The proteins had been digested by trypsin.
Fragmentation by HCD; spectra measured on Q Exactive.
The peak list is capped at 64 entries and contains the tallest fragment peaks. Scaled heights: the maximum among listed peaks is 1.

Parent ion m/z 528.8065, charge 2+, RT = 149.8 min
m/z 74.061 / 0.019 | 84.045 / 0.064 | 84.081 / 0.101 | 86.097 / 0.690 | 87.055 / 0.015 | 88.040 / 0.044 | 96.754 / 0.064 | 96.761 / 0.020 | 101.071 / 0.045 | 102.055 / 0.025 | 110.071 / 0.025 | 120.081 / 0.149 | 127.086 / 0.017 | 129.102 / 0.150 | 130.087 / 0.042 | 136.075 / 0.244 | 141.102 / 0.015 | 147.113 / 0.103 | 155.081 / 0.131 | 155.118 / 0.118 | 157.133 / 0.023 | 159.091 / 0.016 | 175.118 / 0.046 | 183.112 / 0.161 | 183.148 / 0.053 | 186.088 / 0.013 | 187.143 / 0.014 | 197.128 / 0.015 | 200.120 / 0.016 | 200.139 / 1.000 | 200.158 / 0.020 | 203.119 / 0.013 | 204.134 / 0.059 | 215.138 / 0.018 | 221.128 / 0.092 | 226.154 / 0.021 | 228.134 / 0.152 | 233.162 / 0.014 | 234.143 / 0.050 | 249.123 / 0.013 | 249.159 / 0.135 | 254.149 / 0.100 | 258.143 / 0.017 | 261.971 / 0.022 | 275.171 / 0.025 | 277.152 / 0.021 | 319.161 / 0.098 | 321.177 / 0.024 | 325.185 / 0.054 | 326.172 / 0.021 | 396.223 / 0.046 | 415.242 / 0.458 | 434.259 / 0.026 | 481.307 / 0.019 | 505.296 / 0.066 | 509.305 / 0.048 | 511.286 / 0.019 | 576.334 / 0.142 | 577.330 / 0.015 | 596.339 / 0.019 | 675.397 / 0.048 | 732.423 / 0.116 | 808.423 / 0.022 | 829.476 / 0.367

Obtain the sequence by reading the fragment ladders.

The precursor sits at m/z 528.8065 with charge 2+, so the neutral mass is 1055.598 Da.

y ladder (C-terminus first), start = water + proton (19.018):
y1 147.113: +128.095 = K
y2 234.143: +87.030 = S
y3 321.177: +87.034 = S
y4 434.259: +113.082 = L/I
y5 505.296: +71.037 = A
y6 576.334: +71.038 = A
y7 675.397: +99.063 = V
y8 732.423: +57.026 = G
y9 829.476: +97.053 = P
Last y ion to whole peptide (MH+): 227.13 = maybe A + R, or L/I + N, or Q + V; order not shown

b fragments, read from the N-terminus, starting with one proton (1.007):
b2 228.134: +227.127 = maybe A + R, or L/I + N, or Q + V; order not shown
b3 325.185: +97.051 = P

These steps get as far as <227.127>PGVAALSSK, leaving the gaps open. L stands for leucine or isoleucine, which have the same mass.

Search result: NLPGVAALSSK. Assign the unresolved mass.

227.127 Da is NL, whose residues add up to 227.127.
Peptide mass: 1055.598 Da (calculated).

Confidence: 0.99
Peak annotations: 84.08 [K-NH3 immonium]; 86.10 [L/I immonium]; 87.06 [a(1)]; 127.09 [int(PG-CO)]; 129.10 [y(1)-H2O]; 130.09 [y(1)-NH3]; 147.11 [y(1)]; 155.08 [int(PG)]; 200.14 [a(2)]; 228.13 [b(2)]; 234.14 [y(2)]; 254.15 [int(PGV)]; 321.18 [y(3)]; 325.19 [b(3)]; 396.22 [int(PGVAA)]; 415.24 [y(9)^2+]; 434.26 [y(4)]; 505.30 [y(5)]; 509.31 [int(PGVAAL)]; 576.33 [y(6)]; 675.40 [y(7)]; 732.42 [y(8)]; 829.48 [y(9)]